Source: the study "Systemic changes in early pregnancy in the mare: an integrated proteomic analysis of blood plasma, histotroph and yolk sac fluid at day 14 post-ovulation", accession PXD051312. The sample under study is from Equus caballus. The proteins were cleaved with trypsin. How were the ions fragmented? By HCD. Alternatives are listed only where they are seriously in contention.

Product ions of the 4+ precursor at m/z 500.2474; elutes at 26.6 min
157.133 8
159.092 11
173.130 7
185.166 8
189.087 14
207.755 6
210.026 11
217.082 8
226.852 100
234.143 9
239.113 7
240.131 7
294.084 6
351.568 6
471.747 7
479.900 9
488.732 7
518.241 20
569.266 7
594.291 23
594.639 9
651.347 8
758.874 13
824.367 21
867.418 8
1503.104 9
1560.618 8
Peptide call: DTHKSEIAHRFN(deam)DLGEK 65%
Neutral mass: 1996.960 Da
Peak annotations: 594.291 (y10^2); 758.874 (y13^2); 594.639 (y15^3); 217.082 (b2); 569.266 (b5); 479.900 (b12^3); 518.241 (b13^3); 189.087 (a2)